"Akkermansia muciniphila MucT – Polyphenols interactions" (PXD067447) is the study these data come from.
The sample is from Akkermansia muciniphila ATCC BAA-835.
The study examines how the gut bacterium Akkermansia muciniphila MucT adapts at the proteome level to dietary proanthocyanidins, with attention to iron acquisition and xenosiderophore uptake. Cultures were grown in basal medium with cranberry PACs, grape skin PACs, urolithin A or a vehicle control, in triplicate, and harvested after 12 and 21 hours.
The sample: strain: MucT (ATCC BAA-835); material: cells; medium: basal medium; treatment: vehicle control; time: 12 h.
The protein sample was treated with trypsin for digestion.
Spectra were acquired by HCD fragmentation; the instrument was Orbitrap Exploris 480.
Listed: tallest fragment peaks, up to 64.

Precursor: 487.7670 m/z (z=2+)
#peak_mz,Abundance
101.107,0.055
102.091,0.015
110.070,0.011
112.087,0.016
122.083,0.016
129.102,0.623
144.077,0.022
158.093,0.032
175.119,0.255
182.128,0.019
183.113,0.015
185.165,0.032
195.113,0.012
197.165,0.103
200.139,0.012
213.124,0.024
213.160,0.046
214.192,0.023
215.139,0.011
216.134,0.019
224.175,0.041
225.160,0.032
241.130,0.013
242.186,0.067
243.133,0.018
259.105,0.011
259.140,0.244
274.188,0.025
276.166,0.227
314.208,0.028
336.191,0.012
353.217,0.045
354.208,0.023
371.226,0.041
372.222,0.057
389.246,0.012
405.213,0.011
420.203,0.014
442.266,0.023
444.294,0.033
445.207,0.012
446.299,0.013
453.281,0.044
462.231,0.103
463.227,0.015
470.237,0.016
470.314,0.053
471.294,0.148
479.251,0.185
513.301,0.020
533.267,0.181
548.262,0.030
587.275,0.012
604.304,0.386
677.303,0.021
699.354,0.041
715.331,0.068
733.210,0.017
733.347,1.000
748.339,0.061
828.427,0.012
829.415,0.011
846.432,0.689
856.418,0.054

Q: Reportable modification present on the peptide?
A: Modifications to report: none.

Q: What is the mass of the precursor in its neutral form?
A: Applying (m/z − 1.00728) × 2 yields 973.519 Da.

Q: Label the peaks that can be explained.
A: 175.119 = y1, 276.166 = y2, 405.213 = y3, 462.231 = y4, 533.267 = y5, 604.304 = y6, 733.347 = y7, 846.432 = y8, 242.186 = b2, 371.226 = b3, 442.266 = b4, 513.301 = b5, 158.093 = y1-NH3, 259.140 = y2-NH3, 445.207 = y4-NH3, 587.275 = y6-NH3, 715.331 = y7-H2O, 828.427 = y8-H2O, 224.175 = b2-H2O, 225.160 = b2-NH3, 353.217 = b3-H2O, 213.124 = b4-NH3++, 101.107 = a1, 214.192 = a2, 479.251 = prec-NH3++, 215.139 = int. LE-CO, 243.133 = int. LE, 112.087 = immonium R-NH3

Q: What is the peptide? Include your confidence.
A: KLEAAGETR
Estimated probability: 99%

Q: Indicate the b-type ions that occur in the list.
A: b2, b3, b4 and b5.

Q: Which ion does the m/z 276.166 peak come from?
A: m/z 276.166 represents y2, namely the last 2 residues (TR), charge 1+.

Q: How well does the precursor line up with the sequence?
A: Error in ppm: +0.2 (calculated m/z 487.7669).